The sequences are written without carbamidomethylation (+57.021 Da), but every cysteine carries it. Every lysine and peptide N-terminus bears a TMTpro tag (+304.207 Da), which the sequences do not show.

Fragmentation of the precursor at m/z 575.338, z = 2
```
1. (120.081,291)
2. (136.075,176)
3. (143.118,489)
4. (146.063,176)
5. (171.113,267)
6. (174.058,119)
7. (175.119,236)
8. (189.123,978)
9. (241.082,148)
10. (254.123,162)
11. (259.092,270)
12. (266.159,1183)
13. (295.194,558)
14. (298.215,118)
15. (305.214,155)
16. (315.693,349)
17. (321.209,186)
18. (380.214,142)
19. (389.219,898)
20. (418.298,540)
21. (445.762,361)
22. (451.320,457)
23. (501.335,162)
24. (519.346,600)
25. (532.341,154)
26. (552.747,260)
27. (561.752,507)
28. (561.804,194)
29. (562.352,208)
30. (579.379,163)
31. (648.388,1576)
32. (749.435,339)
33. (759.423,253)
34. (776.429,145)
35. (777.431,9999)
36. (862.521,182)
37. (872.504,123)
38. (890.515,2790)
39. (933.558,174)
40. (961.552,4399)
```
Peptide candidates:
1. LTEELAVA | confident, 99%
Mods: only the fixed ones
Calculated monoisotopic mass: 1148.6613 Da
Share of listed intensity explained: 75%
Bond coverage: 6 of 7
From protein: Protein RUFY3 (Rufy3, Q9D394)
Species: Mus musculus
Observed mass: 1148.661 Da
Termini: one end was not made by the enzyme
Peak annotations:
| m/z | ion |
|---|---|
| 777.431 | b(4) |
| 961.552 | b(6) |
| 890.515 | b(5) |
| 648.388 | b(3) |
| 189.123 | y(2) |
| 519.346 | b(2) |
| 418.298 | b(1) |
| 749.435 | a(4) |
| 259.092 | internal-EE |
| 171.113 | y(2)-H2O |
| 759.423 | b(4)-H2O |
| 862.521 | a(5) |
| 933.558 | a(6) |
| 501.335 | b(2)-H2O |
| 305.214 | whole tag |
| 241.082 | internal-EE-H2O |
| 872.504 | b(5)-H2O |

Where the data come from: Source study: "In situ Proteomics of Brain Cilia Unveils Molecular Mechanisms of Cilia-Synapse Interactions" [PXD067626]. Source species: Mus musculus. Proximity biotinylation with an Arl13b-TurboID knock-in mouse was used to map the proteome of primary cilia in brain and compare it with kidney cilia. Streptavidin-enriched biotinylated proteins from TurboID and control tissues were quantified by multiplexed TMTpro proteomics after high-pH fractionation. Experimental condition: extract: streptavidin-enriched biotinylated proteins; fraction: fraction 2. Enzyme: trypsin. MS/MS fragmentation: HCD.